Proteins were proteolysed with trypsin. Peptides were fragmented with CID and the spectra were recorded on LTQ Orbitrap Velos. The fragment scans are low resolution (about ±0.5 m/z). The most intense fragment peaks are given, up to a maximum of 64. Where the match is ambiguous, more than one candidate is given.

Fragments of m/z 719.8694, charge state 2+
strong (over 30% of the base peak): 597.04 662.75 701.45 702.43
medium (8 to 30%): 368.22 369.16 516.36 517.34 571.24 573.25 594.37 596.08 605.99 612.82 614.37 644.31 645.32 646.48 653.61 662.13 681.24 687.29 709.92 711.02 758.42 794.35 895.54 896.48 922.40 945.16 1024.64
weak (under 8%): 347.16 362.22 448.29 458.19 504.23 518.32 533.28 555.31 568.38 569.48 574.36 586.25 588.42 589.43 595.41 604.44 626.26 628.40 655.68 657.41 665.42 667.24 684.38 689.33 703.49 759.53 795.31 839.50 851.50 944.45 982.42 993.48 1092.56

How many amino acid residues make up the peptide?
It contains 13 residues.

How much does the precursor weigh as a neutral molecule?
Neutral mass = 2 × (m/z − 1.00728) = 1437.724 Da.

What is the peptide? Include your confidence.
- DLGEEHLQGLATR [99%]

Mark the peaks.
| m/z | ion |
|---|---|
| 347.16 | y3 |
| 448.29 | y8++ |
| 517.34 | y5 |
| 518.32 | y5 isotope |
| 597.04 | y11-H2O++ |
| 605.99 | y11++ |
| 628.40 | y6-NH3 |
| 645.32 | y6 |
| 646.48 | y6 isotope |
| 662.75 | y12++ |
| 681.24 | b6 |
| 711.02 | prec-H2O++ |
| 758.42 | y7 |
| 759.53 | y7 isotope |
| 794.35 | b7 |
| 795.31 | b7 isotope |
| 895.54 | y8 |
| 896.48 | y8 isotope |
| 922.40 | b8 |
| 1024.64 | y9 |
| 1092.56 | b10 |